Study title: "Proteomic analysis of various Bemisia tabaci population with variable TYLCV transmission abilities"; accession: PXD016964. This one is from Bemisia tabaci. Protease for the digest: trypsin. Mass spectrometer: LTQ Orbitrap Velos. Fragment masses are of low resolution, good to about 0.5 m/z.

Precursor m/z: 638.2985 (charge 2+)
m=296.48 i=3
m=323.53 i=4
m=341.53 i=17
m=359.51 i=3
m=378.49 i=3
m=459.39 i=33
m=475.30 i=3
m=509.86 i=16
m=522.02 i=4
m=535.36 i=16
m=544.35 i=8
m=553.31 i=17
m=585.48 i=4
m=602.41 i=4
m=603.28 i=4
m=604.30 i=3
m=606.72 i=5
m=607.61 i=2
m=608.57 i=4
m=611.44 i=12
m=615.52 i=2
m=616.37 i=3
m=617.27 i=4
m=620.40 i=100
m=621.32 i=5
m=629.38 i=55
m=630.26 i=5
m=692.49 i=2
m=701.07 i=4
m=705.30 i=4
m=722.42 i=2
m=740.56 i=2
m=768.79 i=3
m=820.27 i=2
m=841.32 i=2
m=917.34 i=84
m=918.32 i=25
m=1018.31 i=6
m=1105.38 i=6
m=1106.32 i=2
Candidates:
1) GLSTPDTENEGR - 90%
Formula: C50H82N16O23
Error: +6.7 ppm
Backbone bonds with an ion: 6 of 11
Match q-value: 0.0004
From protein: Uncharacterized protein (BEMITA_LOCUS6962, A0A9P0A784)
Position in protein: 62-73
Protein's organism: Bemisia tabaci
Ions assigned: 459.39 [y(8)^2] | 475.30 [y(4)] | 509.86 [y(9)^2] | 544.35 [y(10)-H2O^2] | 553.31 [y(10)^2 or b(6)-H2O] | 629.38 [p-H2O^2] | 705.30 [y(6)] | 820.27 [y(7)] | 917.34 [y(8)] | 918.32 [y(8) isotope] | 1018.31 [y(9)] | 1105.38 [y(10)] | 1106.32 [y(10) isotope]